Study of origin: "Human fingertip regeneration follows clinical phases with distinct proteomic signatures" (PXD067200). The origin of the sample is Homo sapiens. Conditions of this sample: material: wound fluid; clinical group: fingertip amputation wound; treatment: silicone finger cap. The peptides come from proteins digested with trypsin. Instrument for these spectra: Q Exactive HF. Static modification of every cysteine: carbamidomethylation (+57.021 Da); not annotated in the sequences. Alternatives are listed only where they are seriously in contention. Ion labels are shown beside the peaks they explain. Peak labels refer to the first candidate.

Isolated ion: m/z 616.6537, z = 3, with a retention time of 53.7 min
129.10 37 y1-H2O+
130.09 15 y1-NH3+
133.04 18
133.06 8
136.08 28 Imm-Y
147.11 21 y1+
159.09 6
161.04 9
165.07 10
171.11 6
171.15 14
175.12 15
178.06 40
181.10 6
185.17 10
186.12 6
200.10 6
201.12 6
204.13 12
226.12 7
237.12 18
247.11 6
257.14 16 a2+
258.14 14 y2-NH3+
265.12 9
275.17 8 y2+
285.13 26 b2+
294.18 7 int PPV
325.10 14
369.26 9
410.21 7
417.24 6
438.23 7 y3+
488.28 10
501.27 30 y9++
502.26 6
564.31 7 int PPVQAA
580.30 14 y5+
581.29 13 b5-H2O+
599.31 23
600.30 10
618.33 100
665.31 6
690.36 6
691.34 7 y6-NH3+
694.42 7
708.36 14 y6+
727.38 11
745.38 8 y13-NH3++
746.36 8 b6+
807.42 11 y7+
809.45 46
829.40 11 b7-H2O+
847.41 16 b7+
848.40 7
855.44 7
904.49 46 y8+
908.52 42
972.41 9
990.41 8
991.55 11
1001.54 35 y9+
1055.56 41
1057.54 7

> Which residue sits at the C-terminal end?
Lysine, symbol K.

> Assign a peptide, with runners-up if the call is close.
HFGKEFTPPVQAAYQK
Match confidence: 99%
Runners-up: none